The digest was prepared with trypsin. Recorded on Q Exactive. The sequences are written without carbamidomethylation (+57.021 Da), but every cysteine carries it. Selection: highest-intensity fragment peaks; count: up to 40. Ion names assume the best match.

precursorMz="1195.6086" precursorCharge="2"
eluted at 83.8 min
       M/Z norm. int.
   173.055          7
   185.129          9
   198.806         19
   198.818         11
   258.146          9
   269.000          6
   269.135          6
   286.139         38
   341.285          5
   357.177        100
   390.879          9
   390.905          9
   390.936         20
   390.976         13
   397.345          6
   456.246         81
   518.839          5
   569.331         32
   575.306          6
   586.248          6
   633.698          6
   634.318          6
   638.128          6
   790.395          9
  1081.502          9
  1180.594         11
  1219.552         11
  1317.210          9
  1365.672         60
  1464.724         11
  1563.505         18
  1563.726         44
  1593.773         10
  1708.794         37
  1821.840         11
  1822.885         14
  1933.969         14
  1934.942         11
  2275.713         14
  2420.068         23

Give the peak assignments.
b3	357.177
b4	456.246
y13	1365.672
b2	286.139
y16	1708.794
b5	569.331
y18	1934.942
y14	1464.724
y10	1180.594
y15	1593.773
int(IA)	185.129
a2	258.146
y7	790.395
b1	173.055
y5	575.306

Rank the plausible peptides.
[+43.0058]-EIAVLLDEVGGADKFNTGEIEK (probable, 90%)

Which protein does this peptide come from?
Cytoplasmic filament protein A (cfpA, Q9RR47, Treponema phagedenis), residues 121 to 142.